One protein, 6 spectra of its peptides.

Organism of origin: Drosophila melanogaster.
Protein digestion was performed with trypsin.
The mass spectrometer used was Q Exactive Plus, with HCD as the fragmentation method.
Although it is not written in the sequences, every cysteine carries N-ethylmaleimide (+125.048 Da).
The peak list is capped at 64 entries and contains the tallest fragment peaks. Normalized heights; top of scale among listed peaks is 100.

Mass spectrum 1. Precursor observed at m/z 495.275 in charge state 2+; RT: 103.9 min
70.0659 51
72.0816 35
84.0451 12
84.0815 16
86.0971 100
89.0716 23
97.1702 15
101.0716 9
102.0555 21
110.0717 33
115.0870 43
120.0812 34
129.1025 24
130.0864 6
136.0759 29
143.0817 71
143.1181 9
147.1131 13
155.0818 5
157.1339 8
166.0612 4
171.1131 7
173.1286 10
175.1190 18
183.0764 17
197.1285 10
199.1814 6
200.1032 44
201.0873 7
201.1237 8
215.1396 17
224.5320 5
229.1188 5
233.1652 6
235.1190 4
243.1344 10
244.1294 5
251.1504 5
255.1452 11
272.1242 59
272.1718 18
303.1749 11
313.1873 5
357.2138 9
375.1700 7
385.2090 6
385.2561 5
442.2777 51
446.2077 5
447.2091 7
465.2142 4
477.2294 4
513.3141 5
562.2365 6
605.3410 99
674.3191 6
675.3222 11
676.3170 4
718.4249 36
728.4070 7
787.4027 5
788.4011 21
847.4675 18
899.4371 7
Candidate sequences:
#1 AAEIYGLPR: near certain
Marked peaks: immonium P = 70.0659, immonium E-H2O = 84.0451, immonium L/I = 86.0971, immonium E = 102.0555, a2 = 115.0870, immonium Y = 136.0759, b2 = 143.0817, internal GL-CO = 143.1181, internal GL = 171.1131, y1 = 175.1190, internal AE-H2O = 183.0764, internal AE = 201.0873, internal EI-CO = 215.1396, internal EI = 243.1344, a3 = 244.1294, y2-NH3 = 255.1452, b3 = 272.1242, y2 = 272.1718, y5++ = 303.1749, a4 = 357.2138, b4 = 385.2090, y3 = 385.2561, y4 = 442.2777, y5 = 605.3410, y6 = 718.4249, y7 = 847.4675
Looks chimeric with: AQLLDACK (2+), giving y1 = 147.1131, b2 = 200.1032, b3 = 313.1873, y2 = 375.1700, y3 = 446.2077, y5 = 674.3191, y6 = 787.4027

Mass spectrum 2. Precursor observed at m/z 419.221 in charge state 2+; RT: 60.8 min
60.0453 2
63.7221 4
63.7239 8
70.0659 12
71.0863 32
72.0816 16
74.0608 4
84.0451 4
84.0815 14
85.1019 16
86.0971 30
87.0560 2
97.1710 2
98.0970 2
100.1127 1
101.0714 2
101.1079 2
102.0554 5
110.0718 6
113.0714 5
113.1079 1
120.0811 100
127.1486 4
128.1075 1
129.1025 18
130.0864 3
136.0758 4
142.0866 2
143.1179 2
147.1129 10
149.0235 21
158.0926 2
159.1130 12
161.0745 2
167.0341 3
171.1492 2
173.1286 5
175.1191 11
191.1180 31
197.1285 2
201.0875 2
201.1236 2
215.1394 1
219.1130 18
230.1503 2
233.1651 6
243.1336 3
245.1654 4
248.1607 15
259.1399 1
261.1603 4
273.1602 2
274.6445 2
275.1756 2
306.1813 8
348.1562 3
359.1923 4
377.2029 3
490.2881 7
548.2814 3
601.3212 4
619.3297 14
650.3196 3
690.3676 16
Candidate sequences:
#1 FAELETK: near certain
Marked peaks: immonium T = 74.0608, immonium E-H2O = 84.0451, immonium K-NH3 = 84.0815, immonium L/I = 86.0971, immonium K = 101.1079, immonium E = 102.0554, immonium F = 120.0811, y1-H2O = 129.1025, y1-NH3 = 130.0864, y1 = 147.1129, a2 = 191.1180, internal AE = 201.0875, internal EL-CO = 215.1394, b2 = 219.1130, y2-H2O = 230.1503, internal EL = 243.1336, y2 = 248.1607, b3 = 348.1562, y3-H2O = 359.1923, y3 = 377.2029, y4 = 490.2881, y5-H2O = 601.3212, y5 = 619.3297, y6 = 690.3676

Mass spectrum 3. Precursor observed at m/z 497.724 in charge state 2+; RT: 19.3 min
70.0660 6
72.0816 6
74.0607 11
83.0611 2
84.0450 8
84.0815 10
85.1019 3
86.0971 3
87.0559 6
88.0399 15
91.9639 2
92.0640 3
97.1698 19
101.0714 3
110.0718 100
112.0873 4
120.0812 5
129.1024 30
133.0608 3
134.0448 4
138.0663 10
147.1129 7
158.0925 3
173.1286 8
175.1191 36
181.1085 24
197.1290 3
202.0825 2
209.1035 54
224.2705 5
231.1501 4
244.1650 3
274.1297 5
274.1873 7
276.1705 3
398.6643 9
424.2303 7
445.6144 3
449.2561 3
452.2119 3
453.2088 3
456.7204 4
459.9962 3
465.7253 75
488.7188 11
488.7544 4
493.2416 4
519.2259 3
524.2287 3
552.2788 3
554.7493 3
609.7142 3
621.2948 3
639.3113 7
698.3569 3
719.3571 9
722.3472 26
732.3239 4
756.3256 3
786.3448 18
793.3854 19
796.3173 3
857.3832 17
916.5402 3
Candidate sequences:
#1 HAM[Oxidation]SVYDR: near certain
Marked peaks: immonium V = 72.0816, immonium D = 88.0399, immonium H = 110.0718, immonium R-NH3 = 112.0873, y1-NH3 = 158.0925, y1 = 175.1191, a2 = 181.1085, b2 = 209.1035, y3 = 453.2088, p-CH4SO++ = 465.7253, p-H2O++ = 488.7188, b5-H2O = 524.2287, y4 = 552.2788, y5-H2O = 621.2948, y5 = 639.3113, y6-CH4SO = 722.3472, y6 = 786.3448, y7-CH4SO = 793.3854, y7 = 857.3832

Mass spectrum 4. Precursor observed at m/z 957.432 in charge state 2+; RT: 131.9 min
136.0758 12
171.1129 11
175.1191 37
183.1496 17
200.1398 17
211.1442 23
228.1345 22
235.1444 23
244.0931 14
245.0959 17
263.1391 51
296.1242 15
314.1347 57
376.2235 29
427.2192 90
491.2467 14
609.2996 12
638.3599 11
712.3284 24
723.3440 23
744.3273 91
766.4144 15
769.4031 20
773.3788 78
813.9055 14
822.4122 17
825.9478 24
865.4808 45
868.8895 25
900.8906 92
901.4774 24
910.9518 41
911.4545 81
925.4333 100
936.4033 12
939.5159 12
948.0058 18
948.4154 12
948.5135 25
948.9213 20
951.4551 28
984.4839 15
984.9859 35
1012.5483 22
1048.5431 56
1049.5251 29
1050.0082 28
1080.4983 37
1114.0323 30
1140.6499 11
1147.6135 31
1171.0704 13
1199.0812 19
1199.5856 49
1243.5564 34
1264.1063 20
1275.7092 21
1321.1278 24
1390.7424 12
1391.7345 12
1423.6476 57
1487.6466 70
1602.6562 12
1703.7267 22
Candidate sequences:
#1 IPTDPM[Oxidation]YEEVNSAFER: near certain
Marked peaks: immonium Y = 136.0758, y1 = 175.1191, a2 = 183.1496, b2 = 211.1442, internal PTD-H2O = 296.1242, internal PTD = 314.1347, b4 = 427.2192, y5 = 609.2996, y12-CH4SO++ = 712.3284, y6 = 723.3440, y12++ = 744.3273, y7 = 822.4122, y15-CH4SO++ = 868.8895, y15++ = 900.8906, p-CH4SO++ = 925.4333, p-NH3++ = 948.9213, y8 = 951.4551, y9 = 1080.4983, y10 = 1243.5564, y12-CH4SO = 1423.6476, y12 = 1487.6466, y14 = 1703.7267
Looks chimeric with: VYLFDKVFKPNASQEK (2+), giving b2 = 263.1391, b3 = 376.2235, y4 = 491.2467, b6 = 766.4144, y7 = 773.3788, b7 = 865.4808, y8 = 901.4774, b8 = 1012.5483, y9 = 1048.5431, b9 = 1140.6499, y10 = 1147.6135, y11 = 1275.7092, y12 = 1390.7424

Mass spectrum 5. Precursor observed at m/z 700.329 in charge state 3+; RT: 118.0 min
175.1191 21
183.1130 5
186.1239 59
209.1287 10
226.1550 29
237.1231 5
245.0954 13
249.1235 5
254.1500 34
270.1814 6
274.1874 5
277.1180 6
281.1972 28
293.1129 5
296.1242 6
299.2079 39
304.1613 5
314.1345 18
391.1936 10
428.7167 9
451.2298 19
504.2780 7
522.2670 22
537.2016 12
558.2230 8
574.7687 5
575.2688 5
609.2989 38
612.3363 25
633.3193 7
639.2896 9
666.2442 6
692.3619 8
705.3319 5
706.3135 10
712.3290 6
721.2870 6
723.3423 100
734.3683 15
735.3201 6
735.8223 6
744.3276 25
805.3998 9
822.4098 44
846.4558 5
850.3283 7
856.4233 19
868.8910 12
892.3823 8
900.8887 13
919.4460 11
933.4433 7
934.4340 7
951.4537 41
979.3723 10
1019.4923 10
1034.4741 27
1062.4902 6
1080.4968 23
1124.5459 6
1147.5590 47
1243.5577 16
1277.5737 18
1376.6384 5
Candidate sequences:
#1 GKIPTDPM[Oxidation]YEEVNSAFER: near certain
Marked peaks: y1 = 175.1191, b2 = 186.1239, internal PM[Oxidation] = 245.0954, internal FE-CO = 249.1235, internal FE = 277.1180, b3-H2O = 281.1972, internal YE = 293.1129, internal PTD-H2O = 296.1242, b3 = 299.2079, y2 = 304.1613, internal PTD = 314.1345, b8++ = 428.7167, y3 = 451.2298, y4 = 522.2670, internal PM[Oxidation]YE = 537.2016, internal PTDPM[Oxidation] = 558.2230, b10++ = 574.7687, b10++ M+1 = 575.2688, y5 = 609.2989, b6 = 612.3363, b11++ = 639.2896, internal PM[Oxidation]YEE = 666.2442, b7-NH3 = 692.3619, y6-H2O = 705.3319, y6-NH3 = 706.3135, y12-CH4SO++ = 712.3290, internal PTDPM[Oxidation]Y = 721.2870, y6 = 723.3423, y12-H2O++ = 735.3201, y12-H2O++ M+1 = 735.8223, y12++ = 744.3276, y7 = 822.4098, b8 = 856.4233, y15-CH4SO++ = 868.8910, y15-NH3++ = 892.3823, y15++ = 900.8887, y8-H2O = 933.4433, y8-NH3 = 934.4340, y8 = 951.4537, b9 = 1019.4923, y9-H2O = 1062.4902, y9 = 1080.4968, y10 = 1243.5577, b11 = 1277.5737, b12 = 1376.6384

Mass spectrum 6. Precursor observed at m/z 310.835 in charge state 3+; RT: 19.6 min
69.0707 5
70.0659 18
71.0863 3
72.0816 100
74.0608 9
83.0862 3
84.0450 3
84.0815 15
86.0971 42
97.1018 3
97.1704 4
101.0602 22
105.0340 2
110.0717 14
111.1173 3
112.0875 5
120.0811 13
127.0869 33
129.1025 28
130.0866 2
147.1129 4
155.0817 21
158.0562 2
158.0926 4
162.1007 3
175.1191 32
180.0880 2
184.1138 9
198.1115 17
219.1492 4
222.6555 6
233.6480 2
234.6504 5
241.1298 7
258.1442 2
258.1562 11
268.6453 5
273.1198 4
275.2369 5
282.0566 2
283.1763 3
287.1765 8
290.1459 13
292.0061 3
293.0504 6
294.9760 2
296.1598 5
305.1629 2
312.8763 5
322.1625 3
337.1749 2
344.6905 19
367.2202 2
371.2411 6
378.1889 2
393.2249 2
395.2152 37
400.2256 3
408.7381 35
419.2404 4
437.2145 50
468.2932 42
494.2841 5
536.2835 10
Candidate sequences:
#1 TRHVFDR: near certain
Marked peaks: immonium V = 72.0816, a1 = 74.0608, immonium H = 110.0717, immonium R-NH3 = 112.0875, immonium F = 120.0811, y1-NH3 = 158.0926, y1 = 175.1191, b3++ = 198.1115, b2-NH3 = 241.1298, b2 = 258.1562, y4++ = 268.6453, y2-NH3 = 273.1198, y2 = 290.1459, p-NH3+++ = 305.1629, y5++ = 337.1749, a3 = 367.2202, b3-NH3 = 378.1889, b3 = 395.2152, y3 = 437.2145, b4 = 494.2841, y4 = 536.2835

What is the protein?
Pre-mRNA-splicing factor syf1 homolog (fand, A1Z9G2).

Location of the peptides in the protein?
GKIPTDPMYEEVNSAFER (82-99), IPTDPMYEEVNSAFER (84-99), TRHVFDR (127-133), HAMSVYDR (610-617), AAEIYGLPR (638-646), FAELETK (670-676).

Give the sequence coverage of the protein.
49/883 residues (6%).